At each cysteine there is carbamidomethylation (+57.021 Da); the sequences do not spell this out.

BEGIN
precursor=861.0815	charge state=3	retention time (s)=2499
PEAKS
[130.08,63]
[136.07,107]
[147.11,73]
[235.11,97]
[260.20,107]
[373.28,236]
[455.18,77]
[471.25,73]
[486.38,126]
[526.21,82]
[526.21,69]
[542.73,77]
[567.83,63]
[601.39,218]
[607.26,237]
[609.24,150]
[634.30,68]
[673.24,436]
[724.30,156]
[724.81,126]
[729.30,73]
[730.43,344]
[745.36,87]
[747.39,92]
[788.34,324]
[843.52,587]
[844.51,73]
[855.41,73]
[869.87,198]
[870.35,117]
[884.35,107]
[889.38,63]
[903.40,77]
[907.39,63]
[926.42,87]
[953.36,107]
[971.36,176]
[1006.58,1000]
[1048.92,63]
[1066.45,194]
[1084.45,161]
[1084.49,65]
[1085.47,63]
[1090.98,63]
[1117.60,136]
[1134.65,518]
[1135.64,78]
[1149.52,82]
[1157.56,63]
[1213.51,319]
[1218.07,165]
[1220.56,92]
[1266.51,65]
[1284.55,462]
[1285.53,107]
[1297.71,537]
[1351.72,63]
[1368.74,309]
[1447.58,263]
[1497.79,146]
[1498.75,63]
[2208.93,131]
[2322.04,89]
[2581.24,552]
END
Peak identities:
y1 +K 147.11
y2 +L 260.20
y3 +L 373.28
y5 +DI 601.39
y6 +E 730.43
y7 +I 843.52
y8 +Y 1006.58
y9 +Q 1134.65
y9++ 567.83
y10 +Y 1297.71
y11 +A 1368.74
y12 +E 1497.79
b5 526.21
b6 +M(ox) 673.24
b9 +PGG 884.35
b10 +S 971.36
b11 +L 1084.45
b11++ 542.73
b12 +E 1213.51
b12++ 607.26
b13 +A 1284.55
b14 +Y 1447.58
b14++ 724.30
b15++ +Q 788.34
b16++ +Y 869.87
b17++ +I 926.42
b20 +EDI 2208.93
b21 +L 2322.04
b22++ +L 1218.07
y1-NH3 130.08
y9-NH3 1117.60
y11-NH3 1351.72
b10-H2O 953.36
b11-H2O 1066.45
b13-H2O 1266.51
precursor-NH3+++ 855.41
precursor 2581.24
internal-AY 235.11
immonium Y 136.07
First choice: HGPSM(ox)M(ox)PGGSLEAYQYIEDILLK
Est. probability: 99%
Modifications: oxidation on M5 and oxidation on M6 | Formula: C114H177N27O37S2 | Monoisotopic mass: 2580.2240 Da | Matched intensity: 81% | Cleavages seen: 15 of 22 | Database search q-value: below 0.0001

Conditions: Conditions of this sample: organism: Hordeum vulgare; strain: Golden Promise; material: embryo; extract: phosphopeptide enrichment (HAMMOC, titania). The proteins were cleaved with trypsin. The data come from TripleTOF 5600.